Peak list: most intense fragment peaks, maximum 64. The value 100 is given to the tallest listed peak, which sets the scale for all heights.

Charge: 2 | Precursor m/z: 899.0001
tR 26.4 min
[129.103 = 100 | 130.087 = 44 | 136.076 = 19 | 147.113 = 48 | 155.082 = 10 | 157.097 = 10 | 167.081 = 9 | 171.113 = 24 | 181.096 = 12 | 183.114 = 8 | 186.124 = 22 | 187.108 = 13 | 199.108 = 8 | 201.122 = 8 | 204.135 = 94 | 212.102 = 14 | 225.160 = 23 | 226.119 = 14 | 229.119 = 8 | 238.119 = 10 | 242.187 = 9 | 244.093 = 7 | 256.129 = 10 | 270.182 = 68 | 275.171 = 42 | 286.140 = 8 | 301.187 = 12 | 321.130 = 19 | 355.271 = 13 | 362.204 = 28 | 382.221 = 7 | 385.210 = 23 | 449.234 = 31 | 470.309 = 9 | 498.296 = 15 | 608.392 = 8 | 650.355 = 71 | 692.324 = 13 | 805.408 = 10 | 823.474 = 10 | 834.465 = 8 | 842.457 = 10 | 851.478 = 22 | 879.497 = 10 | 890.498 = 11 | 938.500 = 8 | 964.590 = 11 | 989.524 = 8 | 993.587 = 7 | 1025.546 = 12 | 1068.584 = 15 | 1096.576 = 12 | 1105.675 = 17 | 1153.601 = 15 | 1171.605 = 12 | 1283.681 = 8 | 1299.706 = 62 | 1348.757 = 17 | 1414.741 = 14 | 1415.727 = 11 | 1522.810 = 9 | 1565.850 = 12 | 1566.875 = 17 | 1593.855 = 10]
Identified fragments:
y1-H2O: 129.103
y1-NH3: 130.087
y1: 147.113
GV internal: 157.097
b2: 171.113
y2-H2O: 186.124
y2-NH3: 187.108
ID-CO internal: 201.122
y2: 204.135
PQ internal: 226.119
ID internal: 229.119
a3: 242.187
NE internal: 244.093
b3: 270.182
y3: 275.171
y4: 362.204
PQR internal: 382.221
GVID internal: 385.210
y5: 449.234
b5: 498.296
PQRIL internal: 608.392
y12(2+): 650.355
y7: 692.324
y8: 805.408
y16(2+): 842.457
b8: 879.497
b10: 1105.675
y12: 1299.706
b12: 1348.757
y13: 1414.741
b14: 1522.810
b15: 1593.855
Best match: IGVIDPQRILNESSAGK
Confidence in the match: 0.99
PTMs: none
Calculated mass: 1795.9792 Da
Precursor mass error: +3.6 ppm
Share of listed intensity explained: 69%
Backbone bonds with an ion: 13 of 16
From protein: Putative Outer membrane chaperone Skp (Modular protein) (NITMOv2_3539, A0A0K2GG71)
Residues: 91-107
Species: Nitrospira moscoviensis
Measured neutral mass: 1795.986 Da

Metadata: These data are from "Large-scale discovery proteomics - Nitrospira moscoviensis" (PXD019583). Material from Nitrospira moscoviensis was analysed. Experimental condition: strain: M-1; genome: NZ_CP011801.1; material: cells; medium: NOB mineral salts medium with nitrite; setting: membrane bioreactor, steady state; extract: membrane protein fraction (DDM solubilised). The protease here was trypsin. The instrument used was Q Exactive.